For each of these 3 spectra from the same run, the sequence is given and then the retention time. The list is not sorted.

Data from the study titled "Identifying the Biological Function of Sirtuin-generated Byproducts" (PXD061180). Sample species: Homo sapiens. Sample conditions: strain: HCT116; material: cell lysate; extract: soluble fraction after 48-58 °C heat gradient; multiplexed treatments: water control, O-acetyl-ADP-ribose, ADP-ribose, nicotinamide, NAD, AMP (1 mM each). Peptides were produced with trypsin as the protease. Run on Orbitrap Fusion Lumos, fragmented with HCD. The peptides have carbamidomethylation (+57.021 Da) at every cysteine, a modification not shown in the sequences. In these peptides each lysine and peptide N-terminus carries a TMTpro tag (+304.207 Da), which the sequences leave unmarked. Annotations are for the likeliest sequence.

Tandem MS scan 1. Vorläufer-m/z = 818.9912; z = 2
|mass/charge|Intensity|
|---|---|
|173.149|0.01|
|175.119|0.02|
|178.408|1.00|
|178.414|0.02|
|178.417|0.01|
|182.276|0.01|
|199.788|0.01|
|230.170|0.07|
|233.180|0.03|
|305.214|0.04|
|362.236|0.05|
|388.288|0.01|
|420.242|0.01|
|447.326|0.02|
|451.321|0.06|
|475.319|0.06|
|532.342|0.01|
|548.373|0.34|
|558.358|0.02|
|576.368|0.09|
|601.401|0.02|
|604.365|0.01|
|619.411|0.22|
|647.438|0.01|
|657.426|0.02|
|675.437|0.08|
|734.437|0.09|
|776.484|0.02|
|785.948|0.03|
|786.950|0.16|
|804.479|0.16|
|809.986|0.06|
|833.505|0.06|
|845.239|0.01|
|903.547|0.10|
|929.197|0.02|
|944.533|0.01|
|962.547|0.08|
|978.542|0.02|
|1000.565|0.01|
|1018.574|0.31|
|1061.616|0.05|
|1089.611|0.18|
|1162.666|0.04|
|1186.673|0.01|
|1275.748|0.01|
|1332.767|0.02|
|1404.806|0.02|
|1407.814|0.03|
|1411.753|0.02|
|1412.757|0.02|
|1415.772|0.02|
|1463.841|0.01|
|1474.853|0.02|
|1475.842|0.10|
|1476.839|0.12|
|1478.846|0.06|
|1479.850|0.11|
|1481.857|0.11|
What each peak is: 451.32 = y1 | 548.37 = y2 | 619.41 = y3 | 734.44 = y4 | 833.51 = y5 | 962.55 = y6 | 1061.62 = y7 | 1162.67 = y8 | 1275.75 = y9 | 362.24 = b1 | 475.32 = b2 | 576.37 = b3 | 675.44 = b4 | 804.48 = b5 | 903.55 = b6 | 1018.57 = b7 | 1089.61 = b8 | 1186.67 = b9 | 601.40 = y3-H2O | 944.53 = y6-H2O | 558.36 = b3-H2O | 657.43 = b4-H2O | 1000.57 = b7-H2O | 447.33 = a2 | 647.44 = a4 | 776.48 = a5 | 809.99 = p-H2O++ | 305.21 = intact tag
Leading candidate: GLTVEVDAPK 99%
Retention time: 41.6 min

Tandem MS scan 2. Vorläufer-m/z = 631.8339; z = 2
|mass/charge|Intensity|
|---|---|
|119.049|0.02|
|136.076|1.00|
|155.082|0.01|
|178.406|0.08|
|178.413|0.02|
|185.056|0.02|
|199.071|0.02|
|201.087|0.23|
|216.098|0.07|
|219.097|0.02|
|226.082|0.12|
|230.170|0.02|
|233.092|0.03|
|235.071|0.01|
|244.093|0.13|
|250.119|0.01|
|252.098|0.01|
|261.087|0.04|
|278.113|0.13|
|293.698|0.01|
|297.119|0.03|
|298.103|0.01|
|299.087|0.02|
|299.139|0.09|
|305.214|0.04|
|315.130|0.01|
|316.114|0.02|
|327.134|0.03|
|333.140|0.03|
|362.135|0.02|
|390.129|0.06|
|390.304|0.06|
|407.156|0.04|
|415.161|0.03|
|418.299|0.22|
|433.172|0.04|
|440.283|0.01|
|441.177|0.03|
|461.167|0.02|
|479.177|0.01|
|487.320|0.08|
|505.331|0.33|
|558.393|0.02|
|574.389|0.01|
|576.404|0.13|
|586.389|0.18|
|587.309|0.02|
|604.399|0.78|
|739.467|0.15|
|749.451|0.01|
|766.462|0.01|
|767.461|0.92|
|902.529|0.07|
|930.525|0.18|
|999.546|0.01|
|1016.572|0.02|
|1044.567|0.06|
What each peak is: 219.10 = y2 | 333.14 = y3 | 418.30 = b1 | 505.33 = b2 | 604.40 = b3 | 767.46 = b4 | 930.53 = b5 | 1044.57 = b6 | 201.09 = y2-H2O | 315.13 = y3-H2O | 316.11 = y3-NH3 | 479.18 = y4-NH3 | 487.32 = b2-H2O | 586.39 = b3-H2O | 749.45 = b4-H2O | 390.30 = a1 | 576.40 = a3 | 739.47 = a4 | 902.53 = a5 | 1016.57 = a6 | 216.10 = int NE-CO | 226.08 = int NE-H2O | 244.09 = int NE | 250.12 = int YN-CO | 278.11 = int YN | 299.14 = int YY-CO | 327.13 = int YY | 407.16 = int YNE | 441.18 = int YYN | 136.08 = Y immonium | 305.21 = intact tag
Leading candidate: ISVYYNEA 99%
Retention time: 37.8 min

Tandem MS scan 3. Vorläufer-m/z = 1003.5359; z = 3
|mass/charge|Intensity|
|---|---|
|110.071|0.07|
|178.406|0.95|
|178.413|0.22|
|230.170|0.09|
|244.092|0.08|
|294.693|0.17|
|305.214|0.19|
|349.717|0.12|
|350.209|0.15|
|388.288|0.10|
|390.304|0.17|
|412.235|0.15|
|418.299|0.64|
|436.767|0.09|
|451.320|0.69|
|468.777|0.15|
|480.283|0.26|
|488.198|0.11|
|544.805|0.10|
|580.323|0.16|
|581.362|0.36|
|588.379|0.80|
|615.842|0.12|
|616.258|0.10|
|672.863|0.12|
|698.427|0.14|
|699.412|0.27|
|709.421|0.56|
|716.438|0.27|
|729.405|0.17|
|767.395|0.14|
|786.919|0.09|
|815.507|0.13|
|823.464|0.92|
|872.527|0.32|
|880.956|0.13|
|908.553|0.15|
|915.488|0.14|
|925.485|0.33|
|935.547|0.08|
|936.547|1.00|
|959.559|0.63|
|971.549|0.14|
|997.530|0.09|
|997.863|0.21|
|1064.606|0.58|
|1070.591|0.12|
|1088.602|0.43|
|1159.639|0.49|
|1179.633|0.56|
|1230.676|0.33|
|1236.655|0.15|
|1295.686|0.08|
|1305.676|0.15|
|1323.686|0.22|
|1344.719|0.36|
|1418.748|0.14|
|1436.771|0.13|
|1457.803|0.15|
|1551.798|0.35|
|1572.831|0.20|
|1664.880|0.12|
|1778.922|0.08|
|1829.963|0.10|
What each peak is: 451.32 = y1 | 588.38 = y2 | 294.69 = y2++ | 716.44 = y3 | 815.51 = y4 | 872.53 = y5 | 436.77 = y5++ | 959.56 = y6 | 480.28 = y6++ | 1088.60 = y7 | 544.81 = y7++ | 1159.64 = y8 | 580.32 = y8++ | 1230.68 = y9 | 615.84 = y9++ | 1344.72 = y10 | 672.86 = y10++ | 1457.80 = y11 | 729.41 = y11++ | 1572.83 = y12 | 786.92 = y12++ | 1829.96 = y15 | 915.49 = y15++ | 767.40 = y19+++ | 418.30 = b1 | 581.36 = b2 | 709.42 = b3 | 823.46 = b4 | 936.55 = b5 | 1064.61 = b6 | 1179.63 = b7 | 1236.66 = b8 | 1323.69 = b9 | 1436.77 = b10 | 1551.80 = b11 | 1664.88 = b12 | 1778.92 = b13 | 698.43 = y3-H2O | 699.41 = y3-NH3 | 350.21 = y3-NH3++ | 1070.59 = y7-H2O | 1305.68 = b9-H2O | 1418.75 = b10-H2O | 390.30 = a1 | 908.55 = a5 | 1295.69 = a9 | 997.53 = p-H2O+++ | 997.86 = p-NH3+++ | 244.09 = int QD | 110.07 = H immonium | 305.21 = intact tag
Leading candidate: IYQNIQDGSLDLNAAESGVQHK 99%
Retention time: 55.1 min